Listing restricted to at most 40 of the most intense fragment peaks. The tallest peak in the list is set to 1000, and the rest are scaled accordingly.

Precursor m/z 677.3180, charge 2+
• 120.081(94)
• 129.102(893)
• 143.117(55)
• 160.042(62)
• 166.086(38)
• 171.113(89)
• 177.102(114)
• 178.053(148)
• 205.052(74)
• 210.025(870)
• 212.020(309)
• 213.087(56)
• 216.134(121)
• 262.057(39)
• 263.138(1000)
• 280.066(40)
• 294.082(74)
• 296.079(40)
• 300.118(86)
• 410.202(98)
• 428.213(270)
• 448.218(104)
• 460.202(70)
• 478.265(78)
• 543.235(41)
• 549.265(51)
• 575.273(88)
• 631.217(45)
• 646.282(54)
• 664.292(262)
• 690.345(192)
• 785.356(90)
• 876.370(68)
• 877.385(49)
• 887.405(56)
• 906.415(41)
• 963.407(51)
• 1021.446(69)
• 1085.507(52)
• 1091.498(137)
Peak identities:
166.086  y1+ +F
263.138  y2+ +P
478.265  y4+ +SK
690.345  y6+ +PD
906.415  y8+ +TD
1021.446  y9+ +D
575.273  y10++ +K
448.218  b4+
549.265  b5+ +T
664.292  b6+ +D
876.370  b8+ +PD
963.407  b9+ +S
1091.498  b10+ +K
646.282  b6-H2O+
177.102  a2+
300.118  int(PDS)
428.213  int(PDSK)
460.202  int(KDTD)
120.081  imm F
Matches:
1. GFKDTDPDSKPF (0.99)
Modifications: none
Monoisotopic mass: 1352.6248 Da
Mass error: -2.5 ppm
Cleavages seen: 9 of 11
Residues the ladder does not order: G1-F2, P7-D8

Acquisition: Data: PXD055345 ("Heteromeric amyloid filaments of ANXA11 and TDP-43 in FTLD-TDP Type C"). Sample source (organism): Homo sapiens. Sample conditions: material: prefrontal cortex, sarkosyl-insoluble filament extract; clinical group: FTLD-TDP type C; extract: sarkosyl-insoluble, chymotrypsin digest; fraction: 2. The digestion used chymotrypsin. Spectra were recorded on Q Exactive Plus using HCD fragmentation.